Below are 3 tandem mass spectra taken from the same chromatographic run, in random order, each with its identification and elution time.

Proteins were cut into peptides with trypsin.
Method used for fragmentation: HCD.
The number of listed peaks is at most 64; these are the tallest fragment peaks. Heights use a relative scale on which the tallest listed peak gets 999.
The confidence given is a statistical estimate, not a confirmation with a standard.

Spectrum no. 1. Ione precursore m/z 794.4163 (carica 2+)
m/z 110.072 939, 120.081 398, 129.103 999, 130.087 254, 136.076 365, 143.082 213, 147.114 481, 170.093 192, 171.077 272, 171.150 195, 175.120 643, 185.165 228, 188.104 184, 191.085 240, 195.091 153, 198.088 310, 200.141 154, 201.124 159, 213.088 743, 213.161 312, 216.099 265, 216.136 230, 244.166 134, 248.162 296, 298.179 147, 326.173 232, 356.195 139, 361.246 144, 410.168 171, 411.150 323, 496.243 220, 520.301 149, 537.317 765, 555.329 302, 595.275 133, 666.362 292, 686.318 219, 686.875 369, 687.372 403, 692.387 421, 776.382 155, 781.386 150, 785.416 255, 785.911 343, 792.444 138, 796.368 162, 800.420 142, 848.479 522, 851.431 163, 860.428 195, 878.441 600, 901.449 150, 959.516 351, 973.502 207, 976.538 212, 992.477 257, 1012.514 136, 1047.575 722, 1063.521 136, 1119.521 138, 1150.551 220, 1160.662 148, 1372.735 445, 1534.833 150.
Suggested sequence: QSPDIAQGVHGHLTK
Estimated confidence: 99%
Peak labels: 110.072: immonium H, 129.103: y1-H2O, 130.087: y1-NH3, 147.114: y1, 188.104: a2, 198.088: b2-H2O, 213.088: int(PD), 216.099: b2, 248.162: y2, 326.173: int(PDI), 356.195: int(AQGV), 361.246: y3, 410.168: b4-H2O, 411.150: b4-NH3, 537.317: y5-H2O, 555.329: y5, 595.275: b6-NH3, 686.875: y13 2+, 687.372: y13 2+ M+1, 692.387: y6, 785.416: p-H2O 2+, 785.911: p-NH3 2+, 848.479: y8, 878.441: b9-H2O, 959.516: y9-NH3, 976.538: y9, 1047.575: y10, 1160.662: y11, 1372.735: y13
Eluted at 37.2 min

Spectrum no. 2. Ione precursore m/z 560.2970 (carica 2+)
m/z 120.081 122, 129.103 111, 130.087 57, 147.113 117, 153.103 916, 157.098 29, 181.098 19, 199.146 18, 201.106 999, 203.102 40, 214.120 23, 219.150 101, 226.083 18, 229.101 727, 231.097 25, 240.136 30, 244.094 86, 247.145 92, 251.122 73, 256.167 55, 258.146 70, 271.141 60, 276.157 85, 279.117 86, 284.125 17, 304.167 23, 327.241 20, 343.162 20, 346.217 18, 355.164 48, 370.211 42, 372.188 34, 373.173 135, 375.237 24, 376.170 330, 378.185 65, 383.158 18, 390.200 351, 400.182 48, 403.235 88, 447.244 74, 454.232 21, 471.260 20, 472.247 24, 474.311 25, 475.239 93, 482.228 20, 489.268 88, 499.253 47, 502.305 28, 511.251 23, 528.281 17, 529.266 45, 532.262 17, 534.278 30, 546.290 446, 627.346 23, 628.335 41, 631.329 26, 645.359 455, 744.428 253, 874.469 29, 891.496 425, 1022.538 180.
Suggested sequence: PMFVVGVNEK
Estimated confidence: 99%
Peak labels: 120.081: immonium F, 129.103: y1-H2O, 130.087: y1-NH3, 147.113: y1, 157.098: int(VG), 199.146: int(VV), 201.106: a2, 214.120: int(VN), 219.150: int(FV-CO), 226.083: int(NE-H2O), 229.101: b2, 244.094: int(NE), 247.145: int(FV), 251.122: int(MF-CO), 256.167: int(VVG), 258.146: y2-H2O, 271.141: int(GVN), 276.157: y2, 279.117: int(MF), 343.162: int(VNE), 370.211: int(VGVN), 372.188: y3-H2O, 373.173: y3-NH3, 376.170: b3, 378.185: int(MFV), 390.200: y3, 400.182: int(GVNE), 403.235: int(FVVG), 447.244: a4, 471.260: y4-H2O, 472.247: y4-NH3, 475.239: b4, 489.268: y4, 528.281: y5-H2O, 529.266: y5-NH3, 546.290: y5, 627.346: y6-H2O, 628.335: y6-NH3, 631.329: b6, 645.359: y6, 744.428: y7, 874.469: y8-NH3, 891.496: y8, 1022.538: y9
Eluted at 52.1 min

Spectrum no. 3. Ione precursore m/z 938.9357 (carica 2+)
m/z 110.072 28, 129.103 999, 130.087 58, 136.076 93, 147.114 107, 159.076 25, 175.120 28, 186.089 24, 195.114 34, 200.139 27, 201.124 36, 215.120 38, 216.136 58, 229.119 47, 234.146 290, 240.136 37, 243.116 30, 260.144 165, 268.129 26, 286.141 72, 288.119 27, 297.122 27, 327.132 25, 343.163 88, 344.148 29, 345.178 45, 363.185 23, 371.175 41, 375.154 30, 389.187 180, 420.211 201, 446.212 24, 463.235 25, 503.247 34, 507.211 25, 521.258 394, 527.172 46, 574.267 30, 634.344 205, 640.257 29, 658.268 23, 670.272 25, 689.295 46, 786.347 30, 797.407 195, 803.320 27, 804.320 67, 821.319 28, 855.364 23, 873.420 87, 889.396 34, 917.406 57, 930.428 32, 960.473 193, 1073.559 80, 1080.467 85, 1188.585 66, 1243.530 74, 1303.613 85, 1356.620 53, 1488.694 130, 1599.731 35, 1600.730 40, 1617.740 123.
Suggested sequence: MKEGQN(deam)DIYYITGESK
Estimated confidence: 99%
Peak labels: 129.103: y1-H2O, 130.087: y1-NH3, 136.076: immonium Y, 147.114: y1, 159.076: int(TG), 186.089: int(GQ), 201.124: int(DI-CO), 216.136: y2-H2O, 229.119: int(DI), 234.146: y2, 243.116: b2-NH3, 260.144: b2, 288.119: int(TGE), 344.148: int(N(deam)DI), 345.178: y3-H2O, 363.185: y3, 371.175: b3-H2O, 375.154: int(TGES), 389.187: b3, 420.211: y4, 446.212: b4, 503.247: y5-H2O, 507.211: int(N(deam)DIY), 521.258: y5, 574.267: b5, 634.344: y6, 689.295: b6, 797.407: y7, 804.320: b7, 873.420: y15 2+, 917.406: b8, 930.428: p-NH3 2+, 960.473: y8, 1073.559: y9, 1080.467: b9, 1188.585: y10, 1243.530: b10, 1303.613: y11, 1356.620: b11, 1488.694: y13, 1599.731: y14-H2O, 1600.730: y14-H2O M+1, 1617.740: y14
Eluted at 33.5 min